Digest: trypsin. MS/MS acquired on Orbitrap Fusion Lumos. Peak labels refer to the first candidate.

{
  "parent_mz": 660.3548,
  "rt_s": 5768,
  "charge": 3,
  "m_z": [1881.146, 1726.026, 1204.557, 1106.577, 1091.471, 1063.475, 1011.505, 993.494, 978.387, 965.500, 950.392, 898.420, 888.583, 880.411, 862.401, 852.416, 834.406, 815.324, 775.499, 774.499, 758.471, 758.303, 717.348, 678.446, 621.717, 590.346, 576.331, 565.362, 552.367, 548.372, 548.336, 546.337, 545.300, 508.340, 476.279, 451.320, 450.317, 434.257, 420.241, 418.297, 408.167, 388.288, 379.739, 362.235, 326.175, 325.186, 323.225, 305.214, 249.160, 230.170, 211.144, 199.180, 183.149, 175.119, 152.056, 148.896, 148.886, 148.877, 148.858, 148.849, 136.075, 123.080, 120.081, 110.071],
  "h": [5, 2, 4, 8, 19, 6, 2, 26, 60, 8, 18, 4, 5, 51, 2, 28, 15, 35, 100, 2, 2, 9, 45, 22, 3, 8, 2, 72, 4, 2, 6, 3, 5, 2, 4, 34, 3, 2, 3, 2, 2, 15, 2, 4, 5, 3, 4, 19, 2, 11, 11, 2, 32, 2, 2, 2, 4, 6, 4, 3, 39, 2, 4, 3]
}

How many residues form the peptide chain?
A total of 12 residues.

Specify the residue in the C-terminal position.
Residue: lysine (K).

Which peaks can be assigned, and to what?
136.075  Y immonium
183.149  int(IP-CO)
211.144  int(IP)
305.214  intact tag
325.186  int(PIN)
362.235  b1
379.739  y4-NH3 2+
451.320  y1
476.279  b2
545.300  b3-H3PO4
548.336  y2-NH3
565.362  y2
678.446  y3
717.348  b5-H3PO4
758.303  b4
758.471  y4-NH3
775.499  y4
815.324  b5
880.411  b6-H3PO4
888.583  y5
950.392  a6
978.387  b6
993.494  b7-H3PO4
1063.475  a7
1091.471  b7
1106.577  b8-H3PO4
1204.557  b8

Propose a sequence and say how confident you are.
[TMTpro]-GNS[Phospho]DGYIIPINK[TMTpro]
Confidence: very high
Competing matches: none in contention

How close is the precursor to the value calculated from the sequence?
m/z (calc) = 660.3547; error = +0.2 ppm.

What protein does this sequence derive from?
Adhesion G protein-coupled receptor L2 (Adgrl2, Q8JZZ7), residues 1456 to 1467.